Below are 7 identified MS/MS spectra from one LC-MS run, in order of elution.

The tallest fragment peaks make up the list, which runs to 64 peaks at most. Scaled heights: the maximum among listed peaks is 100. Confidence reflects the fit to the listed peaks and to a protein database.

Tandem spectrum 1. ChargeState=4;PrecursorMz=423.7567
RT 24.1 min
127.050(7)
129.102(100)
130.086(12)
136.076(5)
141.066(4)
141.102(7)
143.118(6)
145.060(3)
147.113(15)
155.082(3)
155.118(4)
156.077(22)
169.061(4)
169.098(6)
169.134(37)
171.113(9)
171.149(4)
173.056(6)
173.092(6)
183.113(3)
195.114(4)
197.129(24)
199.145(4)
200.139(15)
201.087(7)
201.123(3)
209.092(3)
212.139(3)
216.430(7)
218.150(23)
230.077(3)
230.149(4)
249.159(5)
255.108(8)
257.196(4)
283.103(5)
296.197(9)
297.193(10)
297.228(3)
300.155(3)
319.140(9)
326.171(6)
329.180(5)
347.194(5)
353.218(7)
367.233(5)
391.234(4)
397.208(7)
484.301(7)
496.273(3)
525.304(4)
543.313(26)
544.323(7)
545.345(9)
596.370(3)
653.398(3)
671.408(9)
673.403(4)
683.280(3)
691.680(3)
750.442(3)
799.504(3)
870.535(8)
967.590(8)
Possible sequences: {"TKPVVAEPAKKPVEAK": "99%"}
Error: -0.3 ppm
Backbone bonds with an ion: 10 of 15
Neutral mass: 1690.998 Da
Fragment matches: 129.102 (y1-H2O); 543.313 (y5); 218.150 (y2); 147.113 (y1); 200.139 (y2-H2O); 130.086 (y1-NH3); 297.193 (int PAK); 671.408 (y6); 296.197 (int PVV); 967.590 (y9); 870.535 (y8); 484.301 (y9^2); 397.208 (int VAEP); 326.171 (int PVE); 329.180 (y3-H2O); 367.233 (int PVVA); 347.194 (y3); 230.149 (b2); 525.304 (y5-H2O); 496.273 (int PVVAE); 799.504 (y7); 653.398 (y6-H2O); 212.139 (b2-H2O); 201.123 (y2-NH3); 300.155 (int VAE); 596.370 (b6)

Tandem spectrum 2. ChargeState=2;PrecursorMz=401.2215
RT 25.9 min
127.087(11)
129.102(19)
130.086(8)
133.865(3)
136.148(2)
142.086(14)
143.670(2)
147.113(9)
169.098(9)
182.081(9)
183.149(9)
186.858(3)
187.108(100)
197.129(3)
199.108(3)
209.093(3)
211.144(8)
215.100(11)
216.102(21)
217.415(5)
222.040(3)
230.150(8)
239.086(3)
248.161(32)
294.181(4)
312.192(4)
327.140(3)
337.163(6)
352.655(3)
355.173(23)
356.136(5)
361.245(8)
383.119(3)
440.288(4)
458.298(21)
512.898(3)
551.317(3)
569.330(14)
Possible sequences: {"DVEPLTK": "99%"}
Error: +0.6 ppm
Backbone bonds with an ion: 4 of 6
Neutral mass: 800.428 Da
Fragment matches: 187.108 (a2); 248.161 (y2); 458.298 (y4); 129.102 (y1-H2O); 569.330 (y5-H2O); 147.113 (y1); 183.149 (int PL-CO); 361.245 (y3); 230.150 (y2-H2O); 130.086 (y1-NH3); 211.144 (int PL); 294.181 (int PLT-H2O); 440.288 (y4-H2O); 312.192 (int PLT)

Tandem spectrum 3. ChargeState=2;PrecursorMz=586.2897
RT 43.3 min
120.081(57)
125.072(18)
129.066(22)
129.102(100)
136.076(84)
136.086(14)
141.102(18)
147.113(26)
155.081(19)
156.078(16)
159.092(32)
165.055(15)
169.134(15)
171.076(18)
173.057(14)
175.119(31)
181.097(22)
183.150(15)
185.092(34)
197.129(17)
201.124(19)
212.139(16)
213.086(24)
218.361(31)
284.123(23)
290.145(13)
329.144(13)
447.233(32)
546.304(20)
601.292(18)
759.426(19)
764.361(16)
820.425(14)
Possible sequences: {"DPAENVVGGWK": "99%"}
Error: -1.8 ppm
Backbone bonds with an ion: 6 of 10
Neutral mass: 1170.565 Da
Fragment matches: 129.102 (y1-H2O); 185.092 (a2); 159.092 (Imm-W); 447.233 (y4); 147.113 (y1); 213.086 (b2); 284.123 (b3); 546.304 (y5); 759.426 (y7); 764.361 (b8-H2O)

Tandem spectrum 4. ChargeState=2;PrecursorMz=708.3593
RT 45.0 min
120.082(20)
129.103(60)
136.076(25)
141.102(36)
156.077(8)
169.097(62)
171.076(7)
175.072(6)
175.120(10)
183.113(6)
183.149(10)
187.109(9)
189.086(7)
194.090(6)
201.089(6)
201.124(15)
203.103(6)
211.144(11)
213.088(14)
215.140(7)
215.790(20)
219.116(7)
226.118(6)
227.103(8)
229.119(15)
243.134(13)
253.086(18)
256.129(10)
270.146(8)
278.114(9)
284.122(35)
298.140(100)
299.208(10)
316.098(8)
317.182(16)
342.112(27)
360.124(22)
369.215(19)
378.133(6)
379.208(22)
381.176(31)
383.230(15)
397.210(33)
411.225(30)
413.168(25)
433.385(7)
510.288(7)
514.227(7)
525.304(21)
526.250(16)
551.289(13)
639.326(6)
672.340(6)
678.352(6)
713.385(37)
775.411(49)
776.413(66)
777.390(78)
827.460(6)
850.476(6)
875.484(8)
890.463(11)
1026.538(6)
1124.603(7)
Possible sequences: {"IDPAELPEGIKM(ox)S": "99%"}
Error: +1.9 ppm
Backbone bonds with an ion: 7 of 12
Neutral mass: 1414.704 Da
Fragment matches: 777.390 (y7); 713.385 (y7-CH4SO); 397.210 (b4); 381.176 (y3); 369.215 (a4); 253.086 (y2); 526.250 (b5); 317.182 (y3-CH4SO); 201.124 (a2); 229.119 (b2); 551.289 (y5); 890.463 (y8); 189.086 (y2-CH4SO); 639.326 (b6)

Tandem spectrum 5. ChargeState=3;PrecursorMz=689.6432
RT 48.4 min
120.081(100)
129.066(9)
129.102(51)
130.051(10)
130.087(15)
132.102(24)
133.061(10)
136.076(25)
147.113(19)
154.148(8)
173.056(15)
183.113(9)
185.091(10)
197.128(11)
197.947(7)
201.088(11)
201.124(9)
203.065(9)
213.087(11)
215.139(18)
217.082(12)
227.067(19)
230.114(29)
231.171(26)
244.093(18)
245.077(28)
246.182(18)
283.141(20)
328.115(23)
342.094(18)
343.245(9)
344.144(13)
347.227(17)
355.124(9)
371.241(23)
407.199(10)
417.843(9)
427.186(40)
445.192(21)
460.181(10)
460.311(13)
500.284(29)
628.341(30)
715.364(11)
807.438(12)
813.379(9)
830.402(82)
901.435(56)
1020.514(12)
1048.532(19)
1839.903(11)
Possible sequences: {"RTIEQSDAFGDEDQDEVL": "90%"}
Error: +0.1 ppm
Backbone bonds with an ion: 7 of 17
Neutral mass: 2065.908 Da
Fragment matches: 120.081 (Imm-F); 830.402 (b7); 901.435 (b8); 628.341 (b5); 500.284 (b4); 231.171 (y2); 132.102 (y1); 371.241 (b3); 344.144 (int DEV); 813.379 (b7-NH3); 343.245 (a3)

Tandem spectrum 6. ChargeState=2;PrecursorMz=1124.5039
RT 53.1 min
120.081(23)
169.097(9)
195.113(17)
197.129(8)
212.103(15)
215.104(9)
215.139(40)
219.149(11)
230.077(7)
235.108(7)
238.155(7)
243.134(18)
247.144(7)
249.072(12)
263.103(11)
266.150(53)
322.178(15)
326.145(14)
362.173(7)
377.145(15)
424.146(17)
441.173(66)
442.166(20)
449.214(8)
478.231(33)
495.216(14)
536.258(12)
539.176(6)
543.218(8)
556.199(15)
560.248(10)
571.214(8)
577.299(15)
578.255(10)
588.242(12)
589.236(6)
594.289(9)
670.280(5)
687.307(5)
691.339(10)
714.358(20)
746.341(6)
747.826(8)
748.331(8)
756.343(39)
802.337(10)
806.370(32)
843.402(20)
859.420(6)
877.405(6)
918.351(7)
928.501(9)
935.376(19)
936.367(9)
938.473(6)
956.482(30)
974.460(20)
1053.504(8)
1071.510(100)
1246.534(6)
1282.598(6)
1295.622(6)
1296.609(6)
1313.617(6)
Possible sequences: {"ELPPAPDVHELDPNNDFVDD": "85%"}
Error: -1.6 ppm
Backbone bonds with an ion: 5 of 19
Neutral mass: 2246.993 Da
Fragment matches: 441.173 (int DPNN); 266.150 (int PPA); 215.139 (a2); 478.231 (int PPAPD); 956.482 (b9); 120.081 (Imm-F); 935.376 (y8); 243.134 (b2); 322.178 (b3-H2O); 577.299 (int PPAPDV); 377.145 (int NDF); 495.216 (int HELD); 326.145 (int PNN); 588.242 (int PNNDF); 249.072 (y2); 691.339 (int PDVHEL); 578.255 (int PDVHE); 449.214 (int PDVH); 918.351 (y8-NH3); 362.173 (int DFV); 1295.622 (b12-H2O); 877.405 (b16^2); 938.473 (b9-H2O); 687.307 (int PNNDFV)

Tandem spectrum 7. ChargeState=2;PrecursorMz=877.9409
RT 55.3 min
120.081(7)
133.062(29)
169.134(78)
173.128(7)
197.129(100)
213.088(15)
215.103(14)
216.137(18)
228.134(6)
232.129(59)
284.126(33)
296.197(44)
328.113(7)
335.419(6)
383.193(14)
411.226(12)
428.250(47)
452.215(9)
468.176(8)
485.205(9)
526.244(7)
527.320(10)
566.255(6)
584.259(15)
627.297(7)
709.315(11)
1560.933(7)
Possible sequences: {"SNPDAVSLEDTVVPVVN": "90%"}
Error: -3.5 ppm
Backbone bonds with an ion: 6 of 16
Neutral mass: 1753.867 Da
Fragment matches: 232.129 (y2); 428.250 (y4); 296.197 (int VVP); 284.126 (int PDA); 133.062 (y1); 584.259 (b6); 215.103 (y2-NH3); 383.193 (int PDAV); 411.226 (y4-NH3); 527.320 (y5); 485.205 (b5); 468.176 (b5-NH3); 566.255 (b6-H2O)

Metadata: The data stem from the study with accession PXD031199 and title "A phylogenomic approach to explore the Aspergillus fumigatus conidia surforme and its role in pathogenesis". Conditions of this sample: material: conidial surface peptides (trypsin shaving); medium: potato dextrose agar. For digestion, trypsin was used. Instrument used: Q Exactive HF.